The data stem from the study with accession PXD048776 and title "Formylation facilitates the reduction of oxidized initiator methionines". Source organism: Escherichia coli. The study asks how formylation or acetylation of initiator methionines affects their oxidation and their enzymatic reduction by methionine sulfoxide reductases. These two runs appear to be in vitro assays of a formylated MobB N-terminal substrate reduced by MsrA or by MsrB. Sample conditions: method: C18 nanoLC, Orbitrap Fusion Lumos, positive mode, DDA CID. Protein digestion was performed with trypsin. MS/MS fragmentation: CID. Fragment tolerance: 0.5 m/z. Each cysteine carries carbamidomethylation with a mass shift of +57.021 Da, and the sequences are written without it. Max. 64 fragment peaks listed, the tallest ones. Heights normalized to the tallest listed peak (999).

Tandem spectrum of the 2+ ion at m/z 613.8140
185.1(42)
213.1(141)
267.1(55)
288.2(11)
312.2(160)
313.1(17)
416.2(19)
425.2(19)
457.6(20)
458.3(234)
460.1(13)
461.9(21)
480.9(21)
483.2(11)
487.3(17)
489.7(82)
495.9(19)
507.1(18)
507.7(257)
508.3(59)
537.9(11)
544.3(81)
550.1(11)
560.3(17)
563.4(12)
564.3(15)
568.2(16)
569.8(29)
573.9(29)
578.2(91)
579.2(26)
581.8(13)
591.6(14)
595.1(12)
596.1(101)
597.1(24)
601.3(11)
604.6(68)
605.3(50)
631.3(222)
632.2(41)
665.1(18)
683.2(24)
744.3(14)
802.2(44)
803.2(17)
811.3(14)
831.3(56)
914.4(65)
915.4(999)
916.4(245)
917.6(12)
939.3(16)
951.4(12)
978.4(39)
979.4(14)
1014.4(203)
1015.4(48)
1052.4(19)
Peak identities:
y5 544.3
y6 +S 631.3
y8 +SI 831.3
y9 +M[Oxidation] 978.4
y9++ 489.7
b5 596.1
b6 +S 683.2
b5-H2O 578.2
b5-H2O isotope 579.2
b5 isotope 597.1
y6 isotope 632.2
y9 isotope 979.4
Peptide call: TFM[Oxidation]SISGAQIR [near certain, 99%]
Formula: C52H87N15O17S
Mass error: +0.8 ppm
Explained intensity: 20%
Cleavages seen: 4 of 10
Protein match: Trifunctional NAD biosynthesis/regulator protein NadR (nadR, P27278)
Protein positions: 202-212
Organism: Escherichia coli
Order not shown by the fragments: T1-F2, S4-I5, G7-R11